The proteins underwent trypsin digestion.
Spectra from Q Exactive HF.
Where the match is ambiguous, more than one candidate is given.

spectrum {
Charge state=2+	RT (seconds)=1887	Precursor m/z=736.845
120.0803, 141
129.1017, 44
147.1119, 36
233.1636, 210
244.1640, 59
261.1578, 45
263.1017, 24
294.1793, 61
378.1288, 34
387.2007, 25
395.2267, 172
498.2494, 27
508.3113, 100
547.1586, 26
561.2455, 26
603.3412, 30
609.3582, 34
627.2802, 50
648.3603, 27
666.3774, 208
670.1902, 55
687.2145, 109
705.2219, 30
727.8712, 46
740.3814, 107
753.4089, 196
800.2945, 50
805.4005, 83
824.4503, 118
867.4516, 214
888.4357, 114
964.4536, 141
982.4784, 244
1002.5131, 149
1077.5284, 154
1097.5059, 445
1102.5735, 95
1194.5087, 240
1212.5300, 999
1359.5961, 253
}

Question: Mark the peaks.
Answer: 147.1119: y1; 294.1793: y2; 395.2267: y3; 508.3113: y4; 609.3582: y5; 666.3774: y6; 753.4089: y7; 867.4516: y8; 982.4784: y9; 1097.5059: y10; 1212.5300: y11; 1359.5961: y12; 261.1578: b2; 129.1017: y1-H2O; 233.1636: a2; 263.1017: int FD; 378.1288: int FDD; 120.0803: Imm-F

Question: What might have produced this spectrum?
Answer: LFDDDNSGTITFK 0.99

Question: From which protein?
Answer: Caltractin (PPAR00522_LOCUS1276, A0A6U0TH50, Polytomella parva), residues 109 to 121 (other genes whose proteins hold it: 1).

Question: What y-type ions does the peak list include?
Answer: y1, y2, y3, y4, y5, y6, y7, y8, y9, y10, y11 and y12.

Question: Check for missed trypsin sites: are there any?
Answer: Count: 0.